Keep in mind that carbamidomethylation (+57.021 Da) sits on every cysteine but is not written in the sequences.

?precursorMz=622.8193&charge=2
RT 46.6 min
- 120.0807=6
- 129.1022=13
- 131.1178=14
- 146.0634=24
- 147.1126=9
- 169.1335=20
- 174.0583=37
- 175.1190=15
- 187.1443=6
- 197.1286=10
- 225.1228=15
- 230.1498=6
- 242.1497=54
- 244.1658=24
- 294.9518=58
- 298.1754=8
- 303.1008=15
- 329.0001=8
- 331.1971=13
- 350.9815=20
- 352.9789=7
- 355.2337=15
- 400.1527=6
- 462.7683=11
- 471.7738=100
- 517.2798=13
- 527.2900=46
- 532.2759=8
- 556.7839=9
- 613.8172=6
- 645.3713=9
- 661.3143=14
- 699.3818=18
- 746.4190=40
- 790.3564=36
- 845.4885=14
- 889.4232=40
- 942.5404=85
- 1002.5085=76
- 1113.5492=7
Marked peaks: 147.11: y(1) +K, 244.17: y(2) +P, 331.20: y(3) +S, 517.28: y(4) +W, 645.37: y(5) +K, 746.42: y(6) +T, 845.49: y(7) +V, 942.54: y(8) +P, 471.77: y(8)²⁺, 174.06: b(1) +(+42.01)-M, 303.10: b(2) +E, 400.15: b(3) +P, 129.10: y(1)-H2O, 462.77: y(8)-H2O²⁺, 527.29: y(9)-H2O²⁺, 146.06: a(1), 613.82: parent-H2O²⁺, 169.13: internal-PV-CO, 197.13: internal-PV, 230.15: internal-TK, 298.18: internal-PVT, 699.38: internal-PVTKWS
Leading candidate: (+42.01)-MEPVTKWSPK 0.99
Mods: acetylation on the N-terminus | Elemental formula: C57H89N13O16S | Monoisotopic mass: 1243.6271 Da | Mass error: -2.4 ppm | Bond coverage: 9 of 9 | Precursor neutral mass: 1243.624 Da

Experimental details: This one is from Homo sapiens. Enzyme used for proteolysis: trypsin. Note that fragmentation was by HCD.